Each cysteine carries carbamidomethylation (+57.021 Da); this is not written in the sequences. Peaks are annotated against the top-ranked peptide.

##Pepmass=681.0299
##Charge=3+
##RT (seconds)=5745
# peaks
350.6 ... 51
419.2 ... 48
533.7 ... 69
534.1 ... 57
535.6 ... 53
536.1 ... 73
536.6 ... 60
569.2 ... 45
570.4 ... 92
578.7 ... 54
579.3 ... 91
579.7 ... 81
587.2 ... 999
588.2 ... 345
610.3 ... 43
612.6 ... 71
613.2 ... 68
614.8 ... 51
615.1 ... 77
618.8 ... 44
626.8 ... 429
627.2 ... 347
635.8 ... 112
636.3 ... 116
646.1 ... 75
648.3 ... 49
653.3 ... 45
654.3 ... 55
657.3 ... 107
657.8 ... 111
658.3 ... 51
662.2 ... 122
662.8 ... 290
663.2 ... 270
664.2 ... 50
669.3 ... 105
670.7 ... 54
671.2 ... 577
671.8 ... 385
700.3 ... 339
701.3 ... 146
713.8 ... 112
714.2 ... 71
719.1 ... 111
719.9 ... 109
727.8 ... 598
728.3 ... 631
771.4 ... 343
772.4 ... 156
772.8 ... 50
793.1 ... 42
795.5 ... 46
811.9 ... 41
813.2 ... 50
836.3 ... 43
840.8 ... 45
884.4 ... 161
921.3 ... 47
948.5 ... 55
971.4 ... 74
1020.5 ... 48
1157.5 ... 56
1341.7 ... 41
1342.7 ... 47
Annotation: {"419.2": "y4", "587.2": "y6", "700.3": "y7", "350.6": "y7 2+", "771.4": "y8", "971.4": "y10", "614.8": "y12 2+", "627.2": "b5", "813.2": "b6", "535.6": "b8 2+", "636.3": "b10 2+", "1341.7": "b11", "671.2": "b11 2+", "728.3": "b12 2+", "811.9": "b14 2+", "569.2": "y6-H2O", "610.3": "b5-NH3", "626.8": "b10-H2O 2+", "662.2": "b11-H2O 2+", "570.4": "b9-H2O 2+ or y11-H2O 2+", "579.3": "y11 2+ or b9 2+", "884.4": "b7 or y9", "588.2": "y6 isotope", "701.3": "y7 isotope", "772.4": "y8 isotope"}
Top hit: RGNWLWAWSLAIPAGSQK
ID confidence: 0.99
Modified residues: none | Molecular formula: C96H141N27O23 | Calculated mass: 2040.0694 Da | Precursor error: -0.7 ppm | Explained intensity: 58%

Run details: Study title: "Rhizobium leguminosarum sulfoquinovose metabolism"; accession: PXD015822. Source species: Rhizobium cf. leguminosarum. Sample details: material: whole cell lysate; treatment: sulfoquinovose. The protease here was trypsin. Recorded with CID fragmentation (instrument: LTQ Orbitrap Elite). MS2 resolution: low (0.5 m/z tolerance).